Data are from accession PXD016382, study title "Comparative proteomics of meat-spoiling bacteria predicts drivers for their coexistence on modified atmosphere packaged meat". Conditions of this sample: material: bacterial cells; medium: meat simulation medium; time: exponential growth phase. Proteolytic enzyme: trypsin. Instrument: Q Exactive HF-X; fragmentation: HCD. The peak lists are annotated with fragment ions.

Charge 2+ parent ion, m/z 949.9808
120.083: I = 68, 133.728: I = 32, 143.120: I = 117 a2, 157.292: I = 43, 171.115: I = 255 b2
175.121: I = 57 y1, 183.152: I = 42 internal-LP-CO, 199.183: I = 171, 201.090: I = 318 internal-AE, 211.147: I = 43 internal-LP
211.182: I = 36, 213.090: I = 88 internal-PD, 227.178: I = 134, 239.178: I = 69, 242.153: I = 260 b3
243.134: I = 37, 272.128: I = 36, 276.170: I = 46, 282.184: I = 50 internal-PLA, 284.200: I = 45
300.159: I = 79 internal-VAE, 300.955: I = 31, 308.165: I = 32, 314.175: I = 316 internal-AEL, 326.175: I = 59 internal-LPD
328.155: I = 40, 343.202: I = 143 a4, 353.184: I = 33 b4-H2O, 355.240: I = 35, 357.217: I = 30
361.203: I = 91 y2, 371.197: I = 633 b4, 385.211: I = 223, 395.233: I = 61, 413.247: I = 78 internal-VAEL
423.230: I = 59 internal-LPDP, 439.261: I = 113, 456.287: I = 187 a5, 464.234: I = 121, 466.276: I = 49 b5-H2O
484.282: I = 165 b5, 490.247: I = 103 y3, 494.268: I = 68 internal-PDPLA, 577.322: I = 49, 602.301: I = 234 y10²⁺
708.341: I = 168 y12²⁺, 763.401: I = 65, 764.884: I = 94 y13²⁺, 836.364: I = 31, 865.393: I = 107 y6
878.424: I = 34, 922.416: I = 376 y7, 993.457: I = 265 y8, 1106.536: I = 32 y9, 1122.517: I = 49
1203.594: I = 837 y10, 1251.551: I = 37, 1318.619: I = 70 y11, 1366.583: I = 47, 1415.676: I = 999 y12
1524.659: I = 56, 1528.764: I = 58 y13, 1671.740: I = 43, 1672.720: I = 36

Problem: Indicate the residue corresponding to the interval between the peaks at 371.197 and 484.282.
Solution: Measured gap 113.085 versus residue mass 113.084: a match to leucine or isoleucine (L/I).

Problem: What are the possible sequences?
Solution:
* AVAELPDPLAGPYDEWR, probability 99%

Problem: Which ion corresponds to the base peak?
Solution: Peak m/z 1415.676 -> y12: the last 12 residues (PDPLAGPYDEWR), charge 1+.

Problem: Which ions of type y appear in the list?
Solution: y1, y2, y3, y6, y7, y8, y9, y10, y11, y12 and y13.